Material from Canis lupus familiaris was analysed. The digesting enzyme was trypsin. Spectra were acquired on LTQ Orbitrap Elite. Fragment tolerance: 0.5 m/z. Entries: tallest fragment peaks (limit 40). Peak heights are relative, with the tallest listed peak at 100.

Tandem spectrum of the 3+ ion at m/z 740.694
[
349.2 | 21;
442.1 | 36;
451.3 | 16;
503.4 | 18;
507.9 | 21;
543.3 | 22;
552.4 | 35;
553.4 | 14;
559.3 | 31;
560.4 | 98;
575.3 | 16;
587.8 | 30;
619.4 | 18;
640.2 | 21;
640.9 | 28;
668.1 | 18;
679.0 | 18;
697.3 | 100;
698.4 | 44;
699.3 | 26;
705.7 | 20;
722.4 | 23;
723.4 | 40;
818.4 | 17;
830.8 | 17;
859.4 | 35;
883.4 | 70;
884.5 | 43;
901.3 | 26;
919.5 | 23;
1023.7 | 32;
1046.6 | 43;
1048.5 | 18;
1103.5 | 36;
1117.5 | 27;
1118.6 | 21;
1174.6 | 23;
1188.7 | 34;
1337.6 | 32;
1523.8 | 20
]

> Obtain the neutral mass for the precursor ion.
2219.060 Da, found by subtracting 1.00728 from the m/z and multiplying the difference by 3.

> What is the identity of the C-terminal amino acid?
Arginine (R)

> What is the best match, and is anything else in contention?
RC[Carbamidomethyl]EEAATTIAAYWHGTQVR
Confidence in the match: secure, 99%

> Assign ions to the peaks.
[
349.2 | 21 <y6²⁺>;
442.1 | 36 <unassigned>;
451.3 | 16 <unassigned>;
503.4 | 18 <y4>;
507.9 | 21 <b9-H2O²⁺>;
543.3 | 22 <y5-NH3 or b10-H2O²⁺>;
552.4 | 35 <b10²⁺>;
553.4 | 14 <unassigned>;
559.3 | 31 <y9²⁺>;
560.4 | 98 <y5>;
575.3 | 16 <b4>;
587.8 | 30 <b11²⁺>;
619.4 | 18 <unassigned>;
640.2 | 21 <unassigned>;
640.9 | 28 <unassigned>;
668.1 | 18 <unassigned>;
679.0 | 18 <unassigned>;
697.3 | 100 <y6>;
698.4 | 44 <y6 iso1>;
699.3 | 26 <unassigned>;
705.7 | 20 <unassigned>;
722.4 | 23 <unassigned>;
723.4 | 40 <unassigned>;
818.4 | 17 <b7>;
830.8 | 17 <b14²⁺>;
859.4 | 35 <b15²⁺>;
883.4 | 70 <y7>;
884.5 | 43 <y7 iso1>;
901.3 | 26 <unassigned>;
919.5 | 23 <b8>;
1023.7 | 32 <b18²⁺>;
1046.6 | 43 <y8>;
1048.5 | 18 <unassigned>;
1103.5 | 36 <b10>;
1117.5 | 27 <y9>;
1118.6 | 21 <y9 iso1>;
1174.6 | 23 <b11>;
1188.7 | 34 <y10>;
1337.6 | 32 <b12>;
1523.8 | 20 <b13>
]

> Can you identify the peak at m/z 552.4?
What appears at m/z 552.4 is b10²⁺, namely the first 10 residues (RCEEAATTIA), charge 2+.

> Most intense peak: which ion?
The ion at m/z 697.3 is y6, corresponding to the last 6 residues (HGTQVR), charge 1+.